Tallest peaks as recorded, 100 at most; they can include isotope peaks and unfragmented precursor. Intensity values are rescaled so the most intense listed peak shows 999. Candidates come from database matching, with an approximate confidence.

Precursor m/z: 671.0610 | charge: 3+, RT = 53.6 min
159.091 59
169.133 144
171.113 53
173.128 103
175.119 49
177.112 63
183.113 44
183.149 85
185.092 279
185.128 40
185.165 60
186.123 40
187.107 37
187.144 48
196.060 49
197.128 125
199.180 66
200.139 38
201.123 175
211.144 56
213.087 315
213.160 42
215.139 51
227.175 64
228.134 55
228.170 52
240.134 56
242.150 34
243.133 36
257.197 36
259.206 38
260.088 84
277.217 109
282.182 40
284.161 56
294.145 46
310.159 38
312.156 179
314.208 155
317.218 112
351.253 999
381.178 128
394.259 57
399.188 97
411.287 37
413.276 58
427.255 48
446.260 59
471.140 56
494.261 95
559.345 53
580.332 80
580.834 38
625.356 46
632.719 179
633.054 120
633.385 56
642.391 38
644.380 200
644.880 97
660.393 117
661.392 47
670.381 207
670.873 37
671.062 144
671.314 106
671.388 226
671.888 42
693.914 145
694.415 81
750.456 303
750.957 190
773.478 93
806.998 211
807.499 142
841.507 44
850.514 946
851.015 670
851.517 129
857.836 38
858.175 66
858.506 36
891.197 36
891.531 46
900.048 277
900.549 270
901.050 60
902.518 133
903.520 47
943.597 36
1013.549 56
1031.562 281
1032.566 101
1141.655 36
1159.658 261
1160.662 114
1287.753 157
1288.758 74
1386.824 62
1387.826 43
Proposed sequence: DPVSILVKKEELTLEGIK
Conf.: high
Modifications: none
Elemental formula: C91H159N21O29
Monoisotopic mass: 2010.1613 Da
Cleavages seen: 15 of 17
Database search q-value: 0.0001
Neutral mass: 2010.161 Da
Interpreted peaks: 169.13 int. PV-CO; 171.11 int. GI; 173.13 int. SI-CO; 183.11 int. SI-H2O; 185.09 a2; 185.17 int. LV-CO; 187.11 int. VS; 187.14 int. LT-CO; 197.13 int. PV; 199.18 int. IL-CO; 201.12 int. SI; 213.09 b2; 213.16 int. LV; 215.14 int. LT; 227.18 int. IL; 228.17 int. VK; 243.13 int. EL; 257.20 int. KK; 284.16 a3; 294.15 b3-H2O; 312.16 b3; 314.21 int. SIL; 317.22 y3; 381.18 b4-H2O; 399.19 b4; 413.28 int. VSIL; 446.26 y4; 494.26 b5-H2O; 559.35 y5; 580.33 y10 2+; 580.83 y10 2+ isotope; 625.36 b6; 632.72 y17 3+; 633.05 y17 3+ isotope; 633.39 y17 3+ 2nd isotope; 644.38 y11 2+; 644.88 y11 2+ isotope; 660.39 y6; 661.39 y6 isotope; 671.06 precursor 3+; 693.91 y12 2+; 694.42 y12 2+ isotope; 750.46 y13 2+; 750.96 y13 2+ isotope; 773.48 y7; 807.00 y14 2+; 807.50 y14 2+ isotope; 841.51 y15-H2O 2+; 850.51 y15 2+; 851.02 y15 2+ isotope; 851.52 y15 2+ 2nd isotope; 900.05 y16 2+; 900.55 y16 2+ isotope; 901.05 y16 2+ 2nd isotope; 902.52 y8; 903.52 y8 isotope; 1013.55 y9-H2O; 1031.56 y9; 1032.57 y9 isotope; 1141.66 y10-H2O; 1159.66 y10; 1160.66 y10 isotope; 1287.75 y11; 1288.76 y11 isotope; 1386.82 y12; 1387.83 y12 isotope

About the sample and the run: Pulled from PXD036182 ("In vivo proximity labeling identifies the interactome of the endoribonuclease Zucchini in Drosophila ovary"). In terms of species, the sample is from Drosophila melanogaster. The sample: material: ovary; genotype: transgenic Zucchini-TurboID; treatment: bait: Zucchini-TurboID; extract: streptavidin-enriched biotinylated peptides. Proteolysis was carried out with trypsin. Run on Orbitrap Eclipse, fragmented with HCD.